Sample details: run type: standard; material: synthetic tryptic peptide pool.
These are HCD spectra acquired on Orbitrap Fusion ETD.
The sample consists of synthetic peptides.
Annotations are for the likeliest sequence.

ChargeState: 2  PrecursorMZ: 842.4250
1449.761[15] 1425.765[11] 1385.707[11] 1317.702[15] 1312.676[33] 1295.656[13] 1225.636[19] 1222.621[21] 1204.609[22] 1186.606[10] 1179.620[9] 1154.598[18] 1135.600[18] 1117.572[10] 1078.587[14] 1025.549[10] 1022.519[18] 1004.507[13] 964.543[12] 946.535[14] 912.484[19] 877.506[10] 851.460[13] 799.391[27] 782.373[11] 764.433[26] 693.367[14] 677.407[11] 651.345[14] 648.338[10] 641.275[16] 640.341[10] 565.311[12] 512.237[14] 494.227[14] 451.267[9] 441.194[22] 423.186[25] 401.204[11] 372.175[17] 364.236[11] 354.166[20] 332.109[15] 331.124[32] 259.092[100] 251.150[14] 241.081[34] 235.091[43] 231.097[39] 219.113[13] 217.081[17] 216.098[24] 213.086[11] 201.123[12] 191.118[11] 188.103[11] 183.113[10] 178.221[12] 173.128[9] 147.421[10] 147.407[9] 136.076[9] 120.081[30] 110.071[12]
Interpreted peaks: 235.091: y2 +TD, 799.391: y7, 912.484: y8 +L, 1025.549: y9 +L, 1154.598: y10 +E, 1225.636: y11 +A, 1312.676: y12 +S, 1425.765: y13 +L, 259.092: b2 +EE, 372.175: b3 +L, 1022.519: b9, 1135.600: b10 +L, 1222.621: b11 +S, 1449.761: b13 +LN, 217.081: y2-H2O, 331.124: y3-H2O, 332.109: y3-NH3, 782.373: y7-NH3, 1295.656: y12-NH3, 648.338: y12-NH3^2, 241.081: b2-H2O, 354.166: b3-H2O, 441.194: b4-H2O, 512.237: b5-H2O, 641.275: b6-H2O, 1004.507: b9-H2O, 1117.572: b10-H2O, 1204.609: b11-H2O, 1317.702: b12-H2O, 231.097: a2, 173.128: int(LS-CO), 183.113: int(LS-H2O), 188.103: int(NT-CO), 201.123: int(LS), 216.098: int(NT), 251.150: int(LH), 364.236: int(LLH), 401.204: int(ELSA), 451.267: int(LHLS), 110.071: imm(H)
Best match: EELSAELLHLSLNTD
Estimated confidence: very high, 99%
Formula: C72H118N18O28
Mass error: -0.5 ppm
Neutral mass: 1682.835 Da
Specificity: one end was not made by the enzyme